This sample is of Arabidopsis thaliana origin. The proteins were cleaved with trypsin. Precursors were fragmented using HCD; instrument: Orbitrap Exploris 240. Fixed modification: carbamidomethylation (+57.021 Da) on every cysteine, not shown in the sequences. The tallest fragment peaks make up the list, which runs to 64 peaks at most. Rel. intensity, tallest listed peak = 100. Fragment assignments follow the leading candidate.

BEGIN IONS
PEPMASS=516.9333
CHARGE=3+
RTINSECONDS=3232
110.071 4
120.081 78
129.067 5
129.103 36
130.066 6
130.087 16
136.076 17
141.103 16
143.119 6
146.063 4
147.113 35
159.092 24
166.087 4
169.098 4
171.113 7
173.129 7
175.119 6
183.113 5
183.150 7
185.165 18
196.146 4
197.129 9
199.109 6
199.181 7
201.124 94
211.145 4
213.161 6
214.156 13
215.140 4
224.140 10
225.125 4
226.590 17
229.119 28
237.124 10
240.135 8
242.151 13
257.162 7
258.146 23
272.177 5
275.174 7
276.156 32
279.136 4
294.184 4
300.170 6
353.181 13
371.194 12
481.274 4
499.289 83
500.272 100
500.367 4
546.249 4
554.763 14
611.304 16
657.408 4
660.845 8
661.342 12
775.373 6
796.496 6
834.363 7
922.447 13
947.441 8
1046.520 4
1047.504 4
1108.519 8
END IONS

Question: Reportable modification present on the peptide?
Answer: Nope.

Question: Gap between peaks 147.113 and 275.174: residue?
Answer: A gap of 128.061 fits glutamine (Q), residue mass 128.059.

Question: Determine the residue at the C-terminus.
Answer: Lysine, symbol K.

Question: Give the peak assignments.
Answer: 147.113 (y1 +K); 275.174 (y2 +Q); 775.373 (y6); 922.447 (y7 +F); 1108.519 (y8 +W); 554.763 (y8++); 611.304 (y9++ +L); 660.845 (y10++ +V); 229.119 (b2 +DL); 129.103 (y1-H2O); 130.087 (y1-NH3); 257.162 (y2-H2O); 258.146 (y2-NH3); 546.249 (y8-NH3++); 201.124 (a2); 120.081 (F immonium); 159.092 (W immonium); 661.342 (y10++ 13C)

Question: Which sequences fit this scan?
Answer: DLVLWFDRNDQK, 0.99

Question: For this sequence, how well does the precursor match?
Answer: The m/z calculates to 516.9317, so the error is +3.1 ppm.

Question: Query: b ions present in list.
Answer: b2.